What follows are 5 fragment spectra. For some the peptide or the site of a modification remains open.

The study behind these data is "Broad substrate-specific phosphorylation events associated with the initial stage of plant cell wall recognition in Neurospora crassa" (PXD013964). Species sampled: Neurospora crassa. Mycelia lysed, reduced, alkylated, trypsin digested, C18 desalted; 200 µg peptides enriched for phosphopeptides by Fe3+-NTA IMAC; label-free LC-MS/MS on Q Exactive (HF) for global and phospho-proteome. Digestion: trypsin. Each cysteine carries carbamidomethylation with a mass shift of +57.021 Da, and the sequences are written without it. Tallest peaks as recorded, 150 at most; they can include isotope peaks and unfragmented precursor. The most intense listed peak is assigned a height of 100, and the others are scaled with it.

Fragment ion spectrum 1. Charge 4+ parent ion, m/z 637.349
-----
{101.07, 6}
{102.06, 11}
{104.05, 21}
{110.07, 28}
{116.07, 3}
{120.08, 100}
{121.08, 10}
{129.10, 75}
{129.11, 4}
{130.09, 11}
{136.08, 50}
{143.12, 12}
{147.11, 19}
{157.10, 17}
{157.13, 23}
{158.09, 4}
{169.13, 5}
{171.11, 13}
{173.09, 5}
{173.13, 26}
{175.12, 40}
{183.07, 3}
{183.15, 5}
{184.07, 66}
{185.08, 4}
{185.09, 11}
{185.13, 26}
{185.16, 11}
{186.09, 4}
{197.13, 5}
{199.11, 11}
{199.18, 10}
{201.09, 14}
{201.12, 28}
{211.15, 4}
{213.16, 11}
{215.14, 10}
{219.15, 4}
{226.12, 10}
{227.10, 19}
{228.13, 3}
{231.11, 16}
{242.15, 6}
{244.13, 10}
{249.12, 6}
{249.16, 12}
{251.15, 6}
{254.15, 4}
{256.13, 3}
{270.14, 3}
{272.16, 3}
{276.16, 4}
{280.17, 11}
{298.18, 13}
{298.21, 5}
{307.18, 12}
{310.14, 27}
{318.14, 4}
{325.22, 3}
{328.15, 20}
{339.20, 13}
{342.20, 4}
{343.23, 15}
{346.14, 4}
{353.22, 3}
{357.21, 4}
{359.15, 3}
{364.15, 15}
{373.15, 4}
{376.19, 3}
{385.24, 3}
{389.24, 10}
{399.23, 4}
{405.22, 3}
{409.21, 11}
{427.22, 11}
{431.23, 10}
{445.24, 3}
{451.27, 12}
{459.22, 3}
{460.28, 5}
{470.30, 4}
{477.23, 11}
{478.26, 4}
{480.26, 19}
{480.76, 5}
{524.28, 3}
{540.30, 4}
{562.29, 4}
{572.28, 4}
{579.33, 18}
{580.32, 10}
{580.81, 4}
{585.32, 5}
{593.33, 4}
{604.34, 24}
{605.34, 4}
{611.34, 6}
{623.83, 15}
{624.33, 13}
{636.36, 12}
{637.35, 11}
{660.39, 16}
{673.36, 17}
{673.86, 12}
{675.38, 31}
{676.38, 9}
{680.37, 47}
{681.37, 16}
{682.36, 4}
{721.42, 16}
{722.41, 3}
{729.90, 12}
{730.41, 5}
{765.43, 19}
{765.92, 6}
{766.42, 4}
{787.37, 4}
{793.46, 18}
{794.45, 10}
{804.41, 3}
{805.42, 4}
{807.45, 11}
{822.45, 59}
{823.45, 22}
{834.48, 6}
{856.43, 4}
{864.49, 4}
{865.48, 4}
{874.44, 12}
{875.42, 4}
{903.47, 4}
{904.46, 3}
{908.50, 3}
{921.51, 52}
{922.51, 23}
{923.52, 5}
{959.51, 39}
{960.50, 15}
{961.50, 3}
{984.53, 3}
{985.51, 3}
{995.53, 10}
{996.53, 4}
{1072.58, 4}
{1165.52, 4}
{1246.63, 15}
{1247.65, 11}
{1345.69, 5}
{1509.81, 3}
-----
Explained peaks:
a1 102.06
immonium H 110.07
immonium F 120.08
immonium F+i 121.08
immonium Y 136.08
y1-NH3 158.09
a2 173.09
y1 175.12
b2-H2O 183.07
b2 201.09
internal LAL 298.21
internal PET-H2O 310.14
internal PET 328.15
b3-H2O 346.14
b3 364.15
internal TVLA 385.24
internal PETV 427.22
internal AYIP 445.24
b4-H2O 459.22
b4 477.23
y9^2 480.26
y9^2+i 480.76
internal PETVL 540.30
y11^2 580.32
y6 604.34
y6+i 605.34
internal PETVLA 611.34
y12^2 623.83
y13^2 673.36
y13^2+i 673.86
y7 675.38
y7+i 676.38
y14^2 729.90
y15^2 765.43
y15^2+i 765.92
y15^2+2i 766.42
y8-NH3 805.42
y8 822.45
y8+i 823.45
y9 959.51
y10 1072.58
y12 1246.63
Match: EAYIPETVLALVSSLHFAGATLSR selected as M+1 (confidence 0.98)
Theoretical neutral mass: 2544.3588 Da

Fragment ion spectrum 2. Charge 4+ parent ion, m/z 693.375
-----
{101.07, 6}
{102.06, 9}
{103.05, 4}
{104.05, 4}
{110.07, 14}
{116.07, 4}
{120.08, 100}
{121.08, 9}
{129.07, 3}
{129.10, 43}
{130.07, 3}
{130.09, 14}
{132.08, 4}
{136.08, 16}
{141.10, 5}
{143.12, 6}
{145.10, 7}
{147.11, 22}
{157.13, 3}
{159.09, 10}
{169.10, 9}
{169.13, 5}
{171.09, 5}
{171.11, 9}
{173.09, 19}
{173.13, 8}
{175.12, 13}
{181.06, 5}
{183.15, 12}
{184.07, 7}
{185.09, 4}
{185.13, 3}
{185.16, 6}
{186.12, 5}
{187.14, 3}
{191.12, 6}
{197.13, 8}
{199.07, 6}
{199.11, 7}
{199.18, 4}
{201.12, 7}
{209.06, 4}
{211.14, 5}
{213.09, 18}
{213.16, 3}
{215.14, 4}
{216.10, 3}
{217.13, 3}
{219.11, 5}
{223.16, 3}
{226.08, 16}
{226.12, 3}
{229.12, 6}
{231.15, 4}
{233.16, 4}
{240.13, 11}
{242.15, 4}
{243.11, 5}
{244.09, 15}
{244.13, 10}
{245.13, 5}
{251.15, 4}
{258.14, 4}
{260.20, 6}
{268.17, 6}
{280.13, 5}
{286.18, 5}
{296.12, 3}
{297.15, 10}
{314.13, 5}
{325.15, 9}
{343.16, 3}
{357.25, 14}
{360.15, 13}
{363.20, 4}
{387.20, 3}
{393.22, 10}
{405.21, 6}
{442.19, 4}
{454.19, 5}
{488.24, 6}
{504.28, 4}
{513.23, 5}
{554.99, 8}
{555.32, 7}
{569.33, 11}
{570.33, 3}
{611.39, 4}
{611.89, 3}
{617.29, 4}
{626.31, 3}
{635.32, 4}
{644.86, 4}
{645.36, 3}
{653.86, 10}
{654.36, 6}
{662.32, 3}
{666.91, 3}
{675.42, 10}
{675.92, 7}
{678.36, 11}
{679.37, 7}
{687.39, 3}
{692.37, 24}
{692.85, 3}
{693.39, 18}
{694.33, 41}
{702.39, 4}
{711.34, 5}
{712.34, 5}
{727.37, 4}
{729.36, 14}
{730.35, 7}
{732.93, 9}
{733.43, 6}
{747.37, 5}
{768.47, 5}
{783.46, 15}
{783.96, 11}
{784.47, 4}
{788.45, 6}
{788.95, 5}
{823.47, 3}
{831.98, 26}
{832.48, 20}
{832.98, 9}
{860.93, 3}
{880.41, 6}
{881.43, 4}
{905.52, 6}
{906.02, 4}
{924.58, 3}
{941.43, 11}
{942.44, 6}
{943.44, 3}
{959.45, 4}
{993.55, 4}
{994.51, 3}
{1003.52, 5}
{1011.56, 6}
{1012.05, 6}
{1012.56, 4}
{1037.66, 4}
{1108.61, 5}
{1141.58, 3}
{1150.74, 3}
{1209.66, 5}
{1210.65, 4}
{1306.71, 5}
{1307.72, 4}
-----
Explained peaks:
immonium Q 101.07
a1 102.06
immonium F 120.08
immonium F+i 121.08
y1-H2O 129.10
y1-NH3 130.09
y1 147.11
a2 216.10
b2-H2O 226.08
b2 244.09
y2 260.20
b3-H2O 325.15
b3 343.16
y3 357.25
internal FPD 360.15
internal EKF-H2O 387.20
internal EKF 405.21
b4-H2O 454.19
internal VEKF 504.28
internal PTDQA 513.23
y15^3 554.99
y15^3+i 555.32
y11^2 611.39
y11^2+i 611.89
internal PTDQAI 626.31
y12-NH3^2 666.91
y12^2 675.42
y12^2+i 675.92
b6-H2O 729.36
y13^2 732.93
y13^2+i 733.43
b6 747.37
y7 768.47
y14^2 783.46
y14^2+i 783.96
y15-NH3^2 823.47
y15^2 831.98
y15^2+i 832.48
y15^2+2i 832.98
y16^2 905.52
y16^2+i 906.02
y8 924.58
b8-H2O 941.43
b8-H2O+i 942.44
b8-H2O+2i 943.44
b8 959.45
y18^2 1011.56
y18^2+i 1012.05
y18^2+2i 1012.56
y9 1037.66
y10 1150.74
Match: ENVEKFPDFPTDQAIIRPLSNPIK selected as M+2 (confidence 0.99)
Theoretical neutral mass: 2767.4545 Da

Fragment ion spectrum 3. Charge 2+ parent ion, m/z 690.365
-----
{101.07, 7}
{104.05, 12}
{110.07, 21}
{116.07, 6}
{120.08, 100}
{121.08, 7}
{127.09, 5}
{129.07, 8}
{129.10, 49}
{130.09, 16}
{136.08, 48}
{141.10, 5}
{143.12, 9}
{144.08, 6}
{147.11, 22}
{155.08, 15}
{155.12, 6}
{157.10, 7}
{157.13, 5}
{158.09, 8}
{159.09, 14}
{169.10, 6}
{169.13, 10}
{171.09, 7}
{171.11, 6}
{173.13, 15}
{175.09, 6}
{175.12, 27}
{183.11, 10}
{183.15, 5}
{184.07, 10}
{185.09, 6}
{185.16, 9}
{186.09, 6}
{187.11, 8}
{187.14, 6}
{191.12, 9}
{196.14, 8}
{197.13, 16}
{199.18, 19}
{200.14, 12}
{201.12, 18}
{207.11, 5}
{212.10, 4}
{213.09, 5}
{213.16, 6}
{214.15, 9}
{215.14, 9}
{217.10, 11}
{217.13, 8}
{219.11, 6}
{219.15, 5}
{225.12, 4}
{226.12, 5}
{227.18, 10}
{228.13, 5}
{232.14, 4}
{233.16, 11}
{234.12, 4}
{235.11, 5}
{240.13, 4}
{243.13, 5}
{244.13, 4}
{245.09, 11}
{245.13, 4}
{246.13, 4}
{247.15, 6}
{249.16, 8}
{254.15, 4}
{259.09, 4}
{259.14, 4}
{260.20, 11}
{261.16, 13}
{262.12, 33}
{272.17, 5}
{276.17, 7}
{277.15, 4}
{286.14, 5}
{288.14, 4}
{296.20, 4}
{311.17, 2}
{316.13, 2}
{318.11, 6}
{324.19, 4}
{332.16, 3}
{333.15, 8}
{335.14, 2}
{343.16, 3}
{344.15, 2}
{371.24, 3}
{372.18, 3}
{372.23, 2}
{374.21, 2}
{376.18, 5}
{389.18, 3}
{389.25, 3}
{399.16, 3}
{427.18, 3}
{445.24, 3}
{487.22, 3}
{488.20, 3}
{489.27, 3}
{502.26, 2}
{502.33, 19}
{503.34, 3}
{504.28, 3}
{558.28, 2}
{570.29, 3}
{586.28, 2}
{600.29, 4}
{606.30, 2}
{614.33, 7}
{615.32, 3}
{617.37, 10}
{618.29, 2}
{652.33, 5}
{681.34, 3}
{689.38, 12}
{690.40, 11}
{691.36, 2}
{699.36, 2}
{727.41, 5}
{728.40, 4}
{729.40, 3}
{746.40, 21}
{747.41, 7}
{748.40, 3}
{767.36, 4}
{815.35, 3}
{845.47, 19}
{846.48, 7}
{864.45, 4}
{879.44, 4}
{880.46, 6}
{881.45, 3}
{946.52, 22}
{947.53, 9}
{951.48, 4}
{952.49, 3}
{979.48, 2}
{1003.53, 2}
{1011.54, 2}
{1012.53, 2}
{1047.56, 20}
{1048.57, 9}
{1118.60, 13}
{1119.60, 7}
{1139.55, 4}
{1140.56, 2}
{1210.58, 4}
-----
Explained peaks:
immonium F 120.08
immonium F+i 121.08
y1-NH3 158.09
y1 175.12
a2 234.12
b2-NH3 245.09
y2-NH3 259.14
b2 262.12
y2 276.17
b3-NH3 316.13
b3 333.15
y3-H2O 371.24
y3-NH3 372.23
y3 389.25
y4 502.33
y4+i 503.34
y5 617.37
y6-H2O 728.40
y6-H2O+i 729.40
y6 746.40
y6+i 747.41
y7 845.47
y7+i 846.48
y8 946.52
y8+i 947.53
y9 1047.56
y9+i 1048.57
y10 1118.60
y10+i 1119.60
Match: FNATTVEDLITR (confidence 0.99)
Theoretical neutral mass: 1378.7092 Da

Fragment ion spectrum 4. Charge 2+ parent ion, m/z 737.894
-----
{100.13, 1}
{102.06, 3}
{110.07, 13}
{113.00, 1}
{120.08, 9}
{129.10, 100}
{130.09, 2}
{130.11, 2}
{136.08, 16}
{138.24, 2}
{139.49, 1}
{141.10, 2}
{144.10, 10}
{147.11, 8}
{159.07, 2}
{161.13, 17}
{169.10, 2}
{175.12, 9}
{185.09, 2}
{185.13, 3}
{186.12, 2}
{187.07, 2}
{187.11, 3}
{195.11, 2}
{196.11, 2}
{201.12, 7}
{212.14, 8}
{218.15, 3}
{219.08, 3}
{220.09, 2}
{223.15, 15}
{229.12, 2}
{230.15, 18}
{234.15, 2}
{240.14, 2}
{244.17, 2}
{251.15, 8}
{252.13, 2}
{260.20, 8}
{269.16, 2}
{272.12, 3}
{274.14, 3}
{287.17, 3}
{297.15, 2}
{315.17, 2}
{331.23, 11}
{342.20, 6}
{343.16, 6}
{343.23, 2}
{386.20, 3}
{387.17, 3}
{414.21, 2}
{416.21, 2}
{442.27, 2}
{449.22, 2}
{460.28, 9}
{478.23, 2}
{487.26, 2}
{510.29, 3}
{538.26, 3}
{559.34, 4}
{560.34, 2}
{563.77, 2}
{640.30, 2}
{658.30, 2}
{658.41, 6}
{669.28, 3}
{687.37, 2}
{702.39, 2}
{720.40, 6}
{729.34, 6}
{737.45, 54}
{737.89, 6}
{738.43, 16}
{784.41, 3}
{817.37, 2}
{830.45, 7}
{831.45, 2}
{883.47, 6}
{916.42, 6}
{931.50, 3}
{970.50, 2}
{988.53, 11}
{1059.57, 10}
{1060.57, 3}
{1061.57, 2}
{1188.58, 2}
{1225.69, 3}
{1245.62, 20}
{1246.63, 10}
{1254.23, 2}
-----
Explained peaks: none
Match: no confident match

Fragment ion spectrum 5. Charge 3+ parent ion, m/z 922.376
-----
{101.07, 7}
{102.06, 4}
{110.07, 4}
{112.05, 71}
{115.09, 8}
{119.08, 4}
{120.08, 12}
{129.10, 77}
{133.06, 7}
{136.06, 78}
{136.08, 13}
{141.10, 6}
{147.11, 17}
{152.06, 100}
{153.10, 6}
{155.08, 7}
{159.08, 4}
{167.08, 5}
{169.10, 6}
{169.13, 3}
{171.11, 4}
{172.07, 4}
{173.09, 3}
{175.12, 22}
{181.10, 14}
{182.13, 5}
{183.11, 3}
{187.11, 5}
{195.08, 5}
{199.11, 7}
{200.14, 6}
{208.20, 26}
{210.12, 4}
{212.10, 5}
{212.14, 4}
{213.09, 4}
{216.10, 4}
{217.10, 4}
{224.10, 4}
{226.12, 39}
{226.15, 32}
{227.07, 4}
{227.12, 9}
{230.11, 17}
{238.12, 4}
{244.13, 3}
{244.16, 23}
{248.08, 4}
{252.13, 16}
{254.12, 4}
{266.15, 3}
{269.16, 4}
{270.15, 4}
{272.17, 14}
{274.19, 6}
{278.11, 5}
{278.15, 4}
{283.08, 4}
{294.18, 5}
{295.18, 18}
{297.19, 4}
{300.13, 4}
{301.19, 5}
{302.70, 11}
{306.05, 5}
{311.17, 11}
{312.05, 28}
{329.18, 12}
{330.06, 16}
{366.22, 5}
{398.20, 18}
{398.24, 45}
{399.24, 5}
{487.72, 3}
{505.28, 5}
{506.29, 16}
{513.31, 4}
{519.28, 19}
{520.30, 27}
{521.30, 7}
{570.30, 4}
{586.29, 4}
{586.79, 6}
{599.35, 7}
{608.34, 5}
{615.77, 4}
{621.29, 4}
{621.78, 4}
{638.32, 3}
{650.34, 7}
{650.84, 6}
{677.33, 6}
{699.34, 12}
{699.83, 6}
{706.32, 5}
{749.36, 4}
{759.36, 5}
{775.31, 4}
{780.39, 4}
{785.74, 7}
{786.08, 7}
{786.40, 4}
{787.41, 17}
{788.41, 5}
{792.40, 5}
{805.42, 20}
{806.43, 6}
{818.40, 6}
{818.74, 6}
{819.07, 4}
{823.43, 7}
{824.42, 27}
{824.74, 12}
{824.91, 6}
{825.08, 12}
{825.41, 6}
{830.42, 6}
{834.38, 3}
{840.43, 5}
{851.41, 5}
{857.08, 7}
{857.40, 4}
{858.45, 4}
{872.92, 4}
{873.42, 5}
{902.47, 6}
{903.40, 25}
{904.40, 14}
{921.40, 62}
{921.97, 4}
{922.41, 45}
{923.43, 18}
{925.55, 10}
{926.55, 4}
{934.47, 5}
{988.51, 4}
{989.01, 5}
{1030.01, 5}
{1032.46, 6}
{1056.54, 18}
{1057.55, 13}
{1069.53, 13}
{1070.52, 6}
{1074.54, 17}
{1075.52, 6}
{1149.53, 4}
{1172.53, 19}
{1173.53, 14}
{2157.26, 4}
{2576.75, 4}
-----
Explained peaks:
immonium E 102.06
y1-H2O 129.10
y1 147.11
b2-H2O 182.13
b2-NH3 183.11
b2 200.14
y2-H2O 226.15
y2 244.16
y3 301.19
b3-H2O 311.17
b3 329.18
b4-H3PO4 398.20
y4 398.24
y4+i 399.24
y10^2 487.72
b6-H3PO4 608.34
y14^2 699.34
b6 706.32
y9-H3PO4 805.42
y9-H3PO4+i 806.43
y9 903.40
y9+i 904.40
b10-H3PO4 1032.46
y12-H3PO4 1074.54
y12 1172.53
y12+i 1173.53
Match: KAES(ph)PLS(ph)DAAAS(ph)PKPTAPGPSS(ph)PGPK (confidence 0.45) or KAES(ph)PLS(ph)DAAAS(ph)PKPT(ph)APGPSSPGPK (confidence 0.25) or KAES(ph)PLS(ph)DAAAS(ph)PKPTAPGPS(ph)SPGPK (confidence 0.15)